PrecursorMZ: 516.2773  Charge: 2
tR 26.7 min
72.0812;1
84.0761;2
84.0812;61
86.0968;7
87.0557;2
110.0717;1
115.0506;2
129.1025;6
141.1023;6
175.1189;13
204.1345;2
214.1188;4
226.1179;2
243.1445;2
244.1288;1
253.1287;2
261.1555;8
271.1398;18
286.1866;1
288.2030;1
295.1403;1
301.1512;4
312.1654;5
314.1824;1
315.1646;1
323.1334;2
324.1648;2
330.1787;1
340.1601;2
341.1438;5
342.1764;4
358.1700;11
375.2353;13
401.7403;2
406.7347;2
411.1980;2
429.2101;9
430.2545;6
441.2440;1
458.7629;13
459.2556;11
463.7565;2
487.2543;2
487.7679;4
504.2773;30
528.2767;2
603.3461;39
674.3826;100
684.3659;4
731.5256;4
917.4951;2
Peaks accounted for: 175.12 is y1 | 288.20 is y2 | 375.24 is y3 | 504.28 is y4 | 603.35 is y5 | 674.38 is y6 | 458.76 is y7 2+ | 358.17 is b2 | 429.21 is b3 | 528.28 is b4 | 487.25 is y4-NH3 | 244.13 is y4-NH3 2+ | 340.16 is b2-H2O | 341.14 is b2-NH3 | 411.20 is b3-H2O | 330.18 is a2 | 286.19 is int(K[GG]A-CO) | 314.18 is int(K[GG]A) | 72.08 is imm. V | 86.10 is imm. L/I
Potential peptides:
1) DK[GG]AVESLR 99%
Elemental formula: C42H74N14O16 | Calculated monoisotopic mass: 1030.5407 Da | Share of listed intensity explained: 59% | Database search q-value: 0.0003 | Precursor neutral mass: 1030.540 Da | Residues whose order the peaks leave open: none

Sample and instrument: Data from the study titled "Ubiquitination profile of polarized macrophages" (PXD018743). The biological source of the sample is Mus musculus. Experimental condition: material: macrophages; treatment: vehicle (PBS); extract: K-ε-GG ubiquitin remnant peptide enrichment. Digested with trypsin. Spectra were acquired by HCD fragmentation; the instrument was Q Exactive.